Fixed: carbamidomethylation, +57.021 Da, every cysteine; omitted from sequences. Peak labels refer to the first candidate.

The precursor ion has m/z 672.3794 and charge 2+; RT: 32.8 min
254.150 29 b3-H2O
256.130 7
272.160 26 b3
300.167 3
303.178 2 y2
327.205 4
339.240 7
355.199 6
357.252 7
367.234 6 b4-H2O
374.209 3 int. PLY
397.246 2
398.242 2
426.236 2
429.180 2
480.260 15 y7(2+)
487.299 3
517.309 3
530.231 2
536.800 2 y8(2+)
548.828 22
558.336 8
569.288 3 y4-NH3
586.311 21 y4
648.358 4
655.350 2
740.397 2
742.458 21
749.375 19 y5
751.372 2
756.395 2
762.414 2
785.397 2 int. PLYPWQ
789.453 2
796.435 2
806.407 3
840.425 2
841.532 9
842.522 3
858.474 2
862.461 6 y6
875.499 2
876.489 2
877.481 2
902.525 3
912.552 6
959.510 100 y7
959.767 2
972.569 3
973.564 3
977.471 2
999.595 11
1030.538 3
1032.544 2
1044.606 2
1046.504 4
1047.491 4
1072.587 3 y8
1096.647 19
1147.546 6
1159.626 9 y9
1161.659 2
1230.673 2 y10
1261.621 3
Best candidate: LASLPLYPWQR (confidence 99%)
Elemental formula: C65H98N16O15
Theoretical neutral mass: 1342.7398 Da
Share of listed intensity explained: 54%
Cleavages seen: 8 of 10
From protein: Polyketide synthase (MXAN_4527, Q1D3S8)
Location: 2701-2711
Taxon: Myxococcus xanthus
Precursor neutral mass: 1342.744 Da
Order taken from the database: P8-W9, Q10-R11

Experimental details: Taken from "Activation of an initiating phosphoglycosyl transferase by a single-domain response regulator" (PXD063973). Derived from Myxococcus xanthus DK 1622. The sample: strain: DK1622 background; material: cells. Proteins were cut into peptides with trypsin. Fragmentation: HCD; instrument: Orbitrap Exploris 480.